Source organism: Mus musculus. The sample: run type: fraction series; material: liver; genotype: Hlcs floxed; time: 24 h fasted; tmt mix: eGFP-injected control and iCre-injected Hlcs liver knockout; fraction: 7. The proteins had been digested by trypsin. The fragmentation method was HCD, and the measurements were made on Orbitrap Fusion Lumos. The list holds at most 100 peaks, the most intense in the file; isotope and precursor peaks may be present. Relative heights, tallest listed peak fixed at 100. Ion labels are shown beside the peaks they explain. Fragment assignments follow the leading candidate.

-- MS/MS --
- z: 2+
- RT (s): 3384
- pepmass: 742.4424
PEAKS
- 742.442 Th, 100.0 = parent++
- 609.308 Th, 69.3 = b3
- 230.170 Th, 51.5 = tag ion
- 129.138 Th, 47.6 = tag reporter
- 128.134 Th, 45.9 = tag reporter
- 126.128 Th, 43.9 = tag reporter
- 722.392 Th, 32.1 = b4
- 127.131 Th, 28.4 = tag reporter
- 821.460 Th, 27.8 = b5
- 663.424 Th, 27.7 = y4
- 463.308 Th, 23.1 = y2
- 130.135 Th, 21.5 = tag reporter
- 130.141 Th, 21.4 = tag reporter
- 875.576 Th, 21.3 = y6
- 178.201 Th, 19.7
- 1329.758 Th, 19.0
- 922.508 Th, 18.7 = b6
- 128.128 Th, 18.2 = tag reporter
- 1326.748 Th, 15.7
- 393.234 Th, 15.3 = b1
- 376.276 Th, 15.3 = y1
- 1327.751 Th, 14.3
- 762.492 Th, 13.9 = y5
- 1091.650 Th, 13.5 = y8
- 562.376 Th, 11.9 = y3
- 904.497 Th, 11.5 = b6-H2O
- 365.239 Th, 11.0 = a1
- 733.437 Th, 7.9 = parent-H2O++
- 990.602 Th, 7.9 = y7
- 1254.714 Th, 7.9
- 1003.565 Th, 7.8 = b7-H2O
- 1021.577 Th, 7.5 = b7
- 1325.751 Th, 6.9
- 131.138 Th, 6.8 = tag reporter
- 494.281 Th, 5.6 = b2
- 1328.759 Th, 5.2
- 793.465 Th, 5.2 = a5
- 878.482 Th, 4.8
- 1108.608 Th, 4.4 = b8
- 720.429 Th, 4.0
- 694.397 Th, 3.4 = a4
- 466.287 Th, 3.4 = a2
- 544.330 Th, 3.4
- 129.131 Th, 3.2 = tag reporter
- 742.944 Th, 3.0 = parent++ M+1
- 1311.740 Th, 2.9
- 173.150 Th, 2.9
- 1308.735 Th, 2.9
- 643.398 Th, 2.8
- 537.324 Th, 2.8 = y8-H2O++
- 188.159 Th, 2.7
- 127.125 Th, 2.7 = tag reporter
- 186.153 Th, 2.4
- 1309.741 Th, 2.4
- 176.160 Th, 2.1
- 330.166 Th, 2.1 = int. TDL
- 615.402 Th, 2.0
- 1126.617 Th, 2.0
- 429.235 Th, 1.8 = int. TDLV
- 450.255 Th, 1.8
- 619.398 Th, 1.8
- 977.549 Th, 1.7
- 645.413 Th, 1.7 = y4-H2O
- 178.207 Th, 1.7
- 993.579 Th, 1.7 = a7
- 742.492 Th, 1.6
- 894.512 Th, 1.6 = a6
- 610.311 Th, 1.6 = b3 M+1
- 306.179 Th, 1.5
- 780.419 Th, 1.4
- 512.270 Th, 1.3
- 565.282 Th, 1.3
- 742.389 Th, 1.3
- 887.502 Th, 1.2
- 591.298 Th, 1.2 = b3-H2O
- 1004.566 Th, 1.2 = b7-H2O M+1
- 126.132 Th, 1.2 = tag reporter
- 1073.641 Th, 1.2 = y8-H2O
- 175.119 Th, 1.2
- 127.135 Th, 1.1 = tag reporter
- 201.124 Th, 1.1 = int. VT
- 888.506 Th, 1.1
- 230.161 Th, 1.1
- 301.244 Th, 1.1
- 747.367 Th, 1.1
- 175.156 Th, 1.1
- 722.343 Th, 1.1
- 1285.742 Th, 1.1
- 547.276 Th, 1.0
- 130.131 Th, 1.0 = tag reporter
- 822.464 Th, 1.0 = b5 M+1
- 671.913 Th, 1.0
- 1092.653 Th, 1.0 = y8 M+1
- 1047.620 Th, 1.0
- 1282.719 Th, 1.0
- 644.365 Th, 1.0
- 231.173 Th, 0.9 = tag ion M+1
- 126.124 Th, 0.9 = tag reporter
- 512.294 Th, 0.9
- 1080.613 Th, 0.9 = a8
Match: (+229.16)-YTDLVTVSK(+229.16) [confident]
Modified residues: a TMT 6/10/11-plex tag on the N-terminus and a TMT 6/10/11-plex tag on K9
Elemental formula: C62[13C]8H116N12[15N]2O20
Calculated monoisotopic mass: 1482.8699 Da
Bond coverage: 8 of 8
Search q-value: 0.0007
Stretches of unproven order: none